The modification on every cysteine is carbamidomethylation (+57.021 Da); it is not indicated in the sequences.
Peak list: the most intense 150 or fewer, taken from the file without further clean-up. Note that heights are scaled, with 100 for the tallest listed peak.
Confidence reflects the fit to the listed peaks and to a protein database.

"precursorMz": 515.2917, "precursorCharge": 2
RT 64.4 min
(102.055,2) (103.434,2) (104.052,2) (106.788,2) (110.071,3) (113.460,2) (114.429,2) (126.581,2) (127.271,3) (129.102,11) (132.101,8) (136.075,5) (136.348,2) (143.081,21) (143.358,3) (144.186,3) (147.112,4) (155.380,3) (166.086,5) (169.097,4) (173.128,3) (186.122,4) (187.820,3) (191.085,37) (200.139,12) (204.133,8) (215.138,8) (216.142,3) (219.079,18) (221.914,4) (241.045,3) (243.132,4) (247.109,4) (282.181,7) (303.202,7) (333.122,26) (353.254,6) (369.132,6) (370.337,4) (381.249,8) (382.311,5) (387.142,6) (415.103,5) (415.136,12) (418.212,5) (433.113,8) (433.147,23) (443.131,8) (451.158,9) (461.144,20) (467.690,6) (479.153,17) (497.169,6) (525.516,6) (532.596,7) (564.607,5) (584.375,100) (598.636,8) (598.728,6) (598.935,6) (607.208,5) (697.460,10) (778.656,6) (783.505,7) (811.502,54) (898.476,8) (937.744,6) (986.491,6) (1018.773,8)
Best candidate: SMNIPALVGK
ID confidence: 0.99
PTMs: none
Elemental formula: C45H80N12O13S
Matched intensity: 47%
Backbone bonds with an ion: 6 of 9
Neutral mass: 1028.569 Da
Peaks accounted for: y1 = 147.112, y2 = 204.133, y3 = 303.202, y6 = 584.375, y7 = 697.460, y8 = 811.502, b2 = 219.079, b3 = 333.122, y1-H2O = 129.102, y2-H2O = 186.122, a2 = 191.085, internal PA = 169.097, internal IPA = 282.181, internal PALV = 381.249, M immonium = 104.052

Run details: The specimen is from Homo sapiens. No protease was used to prepare these peptides. Spectrometer: Orbitrap Fusion Lumos.